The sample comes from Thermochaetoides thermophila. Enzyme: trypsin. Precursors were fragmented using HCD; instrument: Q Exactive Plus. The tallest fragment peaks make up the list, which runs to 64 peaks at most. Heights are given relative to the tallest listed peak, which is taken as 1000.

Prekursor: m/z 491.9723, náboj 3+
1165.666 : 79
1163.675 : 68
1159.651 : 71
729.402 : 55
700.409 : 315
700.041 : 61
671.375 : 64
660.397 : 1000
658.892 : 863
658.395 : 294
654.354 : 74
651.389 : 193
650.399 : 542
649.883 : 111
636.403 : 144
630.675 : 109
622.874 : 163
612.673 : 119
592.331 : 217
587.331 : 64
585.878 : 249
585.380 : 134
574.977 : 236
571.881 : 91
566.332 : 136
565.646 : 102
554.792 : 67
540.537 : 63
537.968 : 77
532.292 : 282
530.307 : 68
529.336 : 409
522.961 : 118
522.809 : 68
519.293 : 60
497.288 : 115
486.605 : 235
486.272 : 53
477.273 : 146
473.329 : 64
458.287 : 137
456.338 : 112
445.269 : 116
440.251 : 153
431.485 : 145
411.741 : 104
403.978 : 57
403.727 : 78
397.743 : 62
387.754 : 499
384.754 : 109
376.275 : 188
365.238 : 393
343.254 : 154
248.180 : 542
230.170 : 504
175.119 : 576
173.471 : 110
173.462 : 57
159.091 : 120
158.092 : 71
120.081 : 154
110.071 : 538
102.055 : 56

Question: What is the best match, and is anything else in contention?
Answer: [TMT6plex]-LLEDK[TMT6plex]LER
Conf.: very strong

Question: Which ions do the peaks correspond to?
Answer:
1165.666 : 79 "?"
1163.675 : 68 "?"
1159.651 : 71 "?"
729.402 : 55 "?"
700.409 : 315 "b4"
700.041 : 61 "?"
671.375 : 64 "?"
660.397 : 1000 "?"
658.892 : 863 "?"
658.395 : 294 "?"
654.354 : 74 "?"
651.389 : 193 "?"
650.399 : 542 "b7²⁺"
649.883 : 111 "?"
636.403 : 144 "?"
630.675 : 109 "?"
622.874 : 163 "?"
612.673 : 119 "?"
592.331 : 217 "?"
587.331 : 64 "?"
585.878 : 249 "b6²⁺"
585.380 : 134 "b3"
574.977 : 236 "?"
571.881 : 91 "?"
566.332 : 136 "y7²⁺"
565.646 : 102 "?"
554.792 : 67 "?"
540.537 : 63 "?"
537.968 : 77 "?"
532.292 : 282 "?"
530.307 : 68 "?"
529.336 : 409 "b5²⁺"
522.961 : 118 "?"
522.809 : 68 "?"
519.293 : 60 "?"
497.288 : 115 "?"
486.605 : 235 "?"
486.272 : 53 "?"
477.273 : 146 "?"
473.329 : 64 "?"
458.287 : 137 "?"
456.338 : 112 "b2"
445.269 : 116 "y5²⁺"
440.251 : 153 "?"
431.485 : 145 "?"
411.741 : 104 "?"
403.978 : 57 "?"
403.727 : 78 "?"
397.743 : 62 "?"
387.754 : 499 "y4²⁺"
384.754 : 109 "?"
376.275 : 188 "?"
365.238 : 393 "?"
343.254 : 154 "b1"
248.180 : 542 "?"
230.170 : 504 "intact tag"
175.119 : 576 "y1"
173.471 : 110 "?"
173.462 : 57 "?"
159.091 : 120 "?"
158.092 : 71 "y1-NH3"
120.081 : 154 "?"
110.071 : 538 "?"
102.055 : 56 "immonium E"

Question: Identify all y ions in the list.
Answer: y1, y4, y5 and y7.

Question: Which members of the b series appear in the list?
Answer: b1, b2, b3, b4, b5, b6 and b7.